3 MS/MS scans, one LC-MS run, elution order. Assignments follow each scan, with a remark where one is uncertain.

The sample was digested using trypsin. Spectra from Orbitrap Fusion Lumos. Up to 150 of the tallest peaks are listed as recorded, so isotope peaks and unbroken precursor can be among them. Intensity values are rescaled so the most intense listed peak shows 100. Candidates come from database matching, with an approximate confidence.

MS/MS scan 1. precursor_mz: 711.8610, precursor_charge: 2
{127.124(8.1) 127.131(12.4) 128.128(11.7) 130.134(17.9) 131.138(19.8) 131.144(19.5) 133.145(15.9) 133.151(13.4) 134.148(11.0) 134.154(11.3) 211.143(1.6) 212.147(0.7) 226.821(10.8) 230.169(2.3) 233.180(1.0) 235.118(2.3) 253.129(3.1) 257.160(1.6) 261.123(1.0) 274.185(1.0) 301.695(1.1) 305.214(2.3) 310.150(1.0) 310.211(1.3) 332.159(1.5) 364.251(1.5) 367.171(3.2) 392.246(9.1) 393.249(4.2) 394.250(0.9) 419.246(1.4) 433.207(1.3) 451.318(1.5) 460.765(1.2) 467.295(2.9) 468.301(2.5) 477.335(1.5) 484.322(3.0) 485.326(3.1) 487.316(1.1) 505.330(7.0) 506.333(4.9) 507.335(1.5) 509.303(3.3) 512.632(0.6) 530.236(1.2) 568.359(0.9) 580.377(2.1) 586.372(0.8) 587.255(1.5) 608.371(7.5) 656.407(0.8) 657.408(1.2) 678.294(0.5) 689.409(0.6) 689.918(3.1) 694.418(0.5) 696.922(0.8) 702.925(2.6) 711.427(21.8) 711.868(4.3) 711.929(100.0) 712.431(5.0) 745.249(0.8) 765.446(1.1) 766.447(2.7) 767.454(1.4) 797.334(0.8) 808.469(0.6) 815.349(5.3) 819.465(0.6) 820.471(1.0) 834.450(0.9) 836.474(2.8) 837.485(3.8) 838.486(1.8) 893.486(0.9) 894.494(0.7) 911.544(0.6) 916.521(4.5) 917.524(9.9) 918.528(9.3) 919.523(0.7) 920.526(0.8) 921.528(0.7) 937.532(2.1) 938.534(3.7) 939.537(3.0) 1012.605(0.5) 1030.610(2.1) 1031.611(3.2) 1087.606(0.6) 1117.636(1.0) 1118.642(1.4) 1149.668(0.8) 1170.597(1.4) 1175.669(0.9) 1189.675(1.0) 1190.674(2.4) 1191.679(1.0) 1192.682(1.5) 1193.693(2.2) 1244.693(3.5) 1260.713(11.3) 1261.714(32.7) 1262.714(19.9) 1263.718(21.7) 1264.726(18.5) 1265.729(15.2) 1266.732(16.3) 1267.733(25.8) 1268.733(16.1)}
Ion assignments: 127.124 is tag reporter; 127.131 is tag reporter; 128.128 is tag reporter; 130.134 is tag reporter; 131.138 is tag reporter; 131.144 is tag reporter; 133.145 is tag reporter; 133.151 is tag reporter; 134.148 is tag reporter; 134.154 is tag reporter; 235.118 is y(2)-18; 253.129 is y(2); 305.214 is whole tag; 310.150 is y(3); 367.171 is y(4); 509.303 is b(2); 530.236 is y(5); 580.377 is a(3); 587.255 is y(6); 608.371 is b(3); 815.349 is y(8); 893.486 is b(6); 894.494 is b(6)+i; 1170.597 is b(9)
Best candidate: (+304.21)-FGVPMGYGGPH
Assignment confidence: 90%
Alternative assignments: none in contention

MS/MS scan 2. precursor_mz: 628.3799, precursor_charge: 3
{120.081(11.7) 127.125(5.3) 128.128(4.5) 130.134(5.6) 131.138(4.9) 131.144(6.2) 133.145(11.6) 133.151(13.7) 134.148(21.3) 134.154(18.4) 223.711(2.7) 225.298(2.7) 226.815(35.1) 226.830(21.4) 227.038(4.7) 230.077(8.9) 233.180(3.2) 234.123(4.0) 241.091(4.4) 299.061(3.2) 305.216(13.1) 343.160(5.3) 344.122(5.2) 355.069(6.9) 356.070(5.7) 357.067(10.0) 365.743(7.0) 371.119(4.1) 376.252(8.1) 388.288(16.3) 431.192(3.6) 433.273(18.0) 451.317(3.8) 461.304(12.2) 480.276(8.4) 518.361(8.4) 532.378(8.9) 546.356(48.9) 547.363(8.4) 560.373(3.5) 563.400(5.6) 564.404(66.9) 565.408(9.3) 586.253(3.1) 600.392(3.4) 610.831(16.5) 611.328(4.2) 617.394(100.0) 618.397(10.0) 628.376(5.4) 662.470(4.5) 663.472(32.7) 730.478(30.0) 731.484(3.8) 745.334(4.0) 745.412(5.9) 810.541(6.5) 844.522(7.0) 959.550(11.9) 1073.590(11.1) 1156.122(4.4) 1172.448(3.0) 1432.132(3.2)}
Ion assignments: 120.081 is Imm-F; 127.125 is tag reporter; 128.128 is tag reporter; 130.134 is tag reporter; 131.138 is tag reporter; 131.144 is tag reporter; 133.145 is tag reporter; 133.151 is tag reporter; 134.148 is tag reporter; 134.154 is tag reporter; 230.077 is internal-ND; 305.216 is whole tag; 343.160 is internal-LND; 344.122 is internal-NDN; 376.252 is b(1); 433.273 is b(2); 518.361 is a(3); 532.378 is internal-VK(+304.21); 546.356 is b(3); 547.363 is b(3)+i; 564.404 is y(2); 565.408 is y(2)+i; 617.394 is b(4); 618.397 is b(4)+i; 628.376 is precursor(3+); 663.472 is y(3); 730.478 is b(5); 731.484 is b(5)+i; 810.541 is y(4); 844.522 is b(6); 959.550 is b(7); 1073.590 is b(8)
Best candidate: (+304.21)-AGIALNDNFVK(+304.21)L
Assignment confidence: 99%
Alternative assignments: none in contention

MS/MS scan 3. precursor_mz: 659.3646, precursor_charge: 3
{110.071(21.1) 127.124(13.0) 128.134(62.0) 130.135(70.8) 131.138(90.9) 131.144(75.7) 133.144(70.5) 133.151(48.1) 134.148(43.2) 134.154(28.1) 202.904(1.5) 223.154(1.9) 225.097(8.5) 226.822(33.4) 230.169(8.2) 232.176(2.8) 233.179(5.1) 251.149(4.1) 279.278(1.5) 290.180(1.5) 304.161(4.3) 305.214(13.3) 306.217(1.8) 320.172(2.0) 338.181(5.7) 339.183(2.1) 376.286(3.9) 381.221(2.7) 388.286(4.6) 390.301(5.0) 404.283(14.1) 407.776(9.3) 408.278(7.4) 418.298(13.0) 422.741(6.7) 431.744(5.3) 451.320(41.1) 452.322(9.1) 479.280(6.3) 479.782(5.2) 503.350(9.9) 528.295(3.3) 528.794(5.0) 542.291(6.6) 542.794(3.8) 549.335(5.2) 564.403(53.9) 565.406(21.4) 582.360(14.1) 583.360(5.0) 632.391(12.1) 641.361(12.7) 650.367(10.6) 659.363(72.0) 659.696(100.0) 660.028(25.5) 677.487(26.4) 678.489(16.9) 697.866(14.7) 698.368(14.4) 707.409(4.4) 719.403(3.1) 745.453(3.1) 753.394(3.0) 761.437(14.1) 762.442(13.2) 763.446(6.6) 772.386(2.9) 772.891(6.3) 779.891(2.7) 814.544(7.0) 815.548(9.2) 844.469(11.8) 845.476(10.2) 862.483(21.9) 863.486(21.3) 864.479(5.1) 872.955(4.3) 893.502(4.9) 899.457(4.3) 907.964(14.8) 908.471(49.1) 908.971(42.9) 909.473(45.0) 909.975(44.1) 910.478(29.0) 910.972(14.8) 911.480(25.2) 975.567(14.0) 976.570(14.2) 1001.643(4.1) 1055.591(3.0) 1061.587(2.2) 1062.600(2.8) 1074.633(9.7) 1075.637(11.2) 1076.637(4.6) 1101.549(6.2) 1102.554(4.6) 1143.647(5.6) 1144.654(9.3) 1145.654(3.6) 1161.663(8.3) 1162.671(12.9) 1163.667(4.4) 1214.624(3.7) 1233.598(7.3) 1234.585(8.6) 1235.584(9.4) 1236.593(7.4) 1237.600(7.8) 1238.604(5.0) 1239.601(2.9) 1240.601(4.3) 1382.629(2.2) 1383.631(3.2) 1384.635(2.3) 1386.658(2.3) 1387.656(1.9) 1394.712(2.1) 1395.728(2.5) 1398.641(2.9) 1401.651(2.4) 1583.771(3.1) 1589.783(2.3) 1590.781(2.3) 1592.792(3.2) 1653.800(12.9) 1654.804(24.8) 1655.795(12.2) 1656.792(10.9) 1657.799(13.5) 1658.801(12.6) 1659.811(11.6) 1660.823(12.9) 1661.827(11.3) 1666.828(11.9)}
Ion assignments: 127.124 is tag reporter; 128.134 is tag reporter; 130.135 is tag reporter; 131.138 is tag reporter; 131.144 is tag reporter; 133.144 is tag reporter; 133.151 is tag reporter; 134.148 is tag reporter; 134.154 is tag reporter; 305.214 is whole tag; 306.217 is whole tag+i; 390.301 is a(1); 418.298 is b(1); 451.320 is y(1); 452.322 is y(1)+i; 549.335 is b(2); 582.360 is y(2); 583.360 is y(2)+i; 659.363 is precursor(3+); 659.696 is precursor(3+)+i; 660.028 is precursor(3+)+2i; 779.891 is y(11)(2+); 893.502 is y(5); 1101.549 is y(7); 1102.554 is y(7)+i; 1214.624 is y(8); 1394.712 is b(10)
Best candidate: (+304.21)-IMNVLGEPVDMK(+304.21) + a sodium ion in place of a proton (+21.982 Da) (site open)
Assignment confidence: 40%
Alternative assignments: something else [60%]